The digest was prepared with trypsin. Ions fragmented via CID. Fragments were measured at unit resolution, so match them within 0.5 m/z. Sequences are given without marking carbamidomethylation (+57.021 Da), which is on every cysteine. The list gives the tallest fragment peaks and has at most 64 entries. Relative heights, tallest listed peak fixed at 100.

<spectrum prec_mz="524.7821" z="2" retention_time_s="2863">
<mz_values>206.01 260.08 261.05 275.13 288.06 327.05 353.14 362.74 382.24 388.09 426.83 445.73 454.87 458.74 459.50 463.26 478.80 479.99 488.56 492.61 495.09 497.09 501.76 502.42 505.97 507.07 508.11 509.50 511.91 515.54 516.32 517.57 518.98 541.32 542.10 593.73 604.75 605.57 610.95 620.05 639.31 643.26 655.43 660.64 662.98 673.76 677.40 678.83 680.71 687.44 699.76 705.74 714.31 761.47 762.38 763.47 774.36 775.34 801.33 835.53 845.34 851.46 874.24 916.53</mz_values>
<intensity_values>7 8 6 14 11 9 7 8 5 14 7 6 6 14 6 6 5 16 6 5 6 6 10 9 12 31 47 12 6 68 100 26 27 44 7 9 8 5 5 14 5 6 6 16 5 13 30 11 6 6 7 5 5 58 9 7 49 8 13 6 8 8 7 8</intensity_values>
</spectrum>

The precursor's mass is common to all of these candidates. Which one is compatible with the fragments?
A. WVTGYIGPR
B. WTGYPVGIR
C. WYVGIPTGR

B. Matched b and y ions by option: 4 for A, 7 for B and 3 for C.

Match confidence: secure
Explained peaks: 515.54 (precursor-H2O 2+); 761.47 (y7); 508.11 (b4); 541.32 (y5); 288.06 (b2 or y2); 327.05 (b3-H2O or y3-H2O); 762.38 (y7 isotope); 260.08 (a2); 845.34 (y8-NH3); 687.44 (y6-NH3)